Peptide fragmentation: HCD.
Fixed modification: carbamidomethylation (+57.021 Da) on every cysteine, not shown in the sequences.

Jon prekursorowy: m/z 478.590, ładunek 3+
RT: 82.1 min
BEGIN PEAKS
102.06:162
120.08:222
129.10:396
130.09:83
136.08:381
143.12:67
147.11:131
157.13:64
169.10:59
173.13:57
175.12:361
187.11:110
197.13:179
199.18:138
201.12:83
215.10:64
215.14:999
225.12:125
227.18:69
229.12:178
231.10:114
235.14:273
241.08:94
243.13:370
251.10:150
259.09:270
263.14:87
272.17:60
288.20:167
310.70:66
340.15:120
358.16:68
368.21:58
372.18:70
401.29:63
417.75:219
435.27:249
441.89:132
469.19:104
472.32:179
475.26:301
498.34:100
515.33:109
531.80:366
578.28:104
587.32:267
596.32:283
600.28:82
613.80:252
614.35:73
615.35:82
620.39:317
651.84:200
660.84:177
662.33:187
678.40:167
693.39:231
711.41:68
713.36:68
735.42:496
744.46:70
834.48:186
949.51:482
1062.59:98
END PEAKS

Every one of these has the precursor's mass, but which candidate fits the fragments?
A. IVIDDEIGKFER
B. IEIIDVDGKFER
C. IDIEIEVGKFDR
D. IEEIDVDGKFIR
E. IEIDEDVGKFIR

Answer: D, IEEIDVDGKFIR. For the b and y ions, the match counts are 2 for A, 4 for B, 4 for C, 17 for D and 11 for E.

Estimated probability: 0.90
Fragment assignments:
* 102.06 = immonium E
* 120.08 = immonium F
* 175.12 = y(1)
* 187.11 = int DV-CO
* 201.12 = int ID-CO
* 215.10 = int DV
* 215.14 = a(2)
* 225.12 = b(2)-H2O
* 229.12 = int ID
* 231.10 = int EE-CO
* 241.08 = int EE-H2O
* 243.13 = b(2)
* 259.09 = int EE
* 288.20 = y(2)
* 310.70 = y(5)(2+)
* 340.15 = int EID-H2O
* 358.16 = int EID
* 368.21 = y(6)(2+)
* 372.18 = b(3)
* 417.75 = y(7)(2+)
* 435.27 = y(3)
* 475.26 = y(8)(2+)
* 531.80 = y(9)(2+)
* 587.32 = y(10)-H2O(2+)
* 596.32 = y(10)(2+)
* 620.39 = y(5)
* 651.84 = y(11)-H2O(2+)
* 660.84 = y(11)(2+)
* 735.42 = y(6)
* 834.48 = y(7)
* 949.51 = y(8)
* 1062.59 = y(9)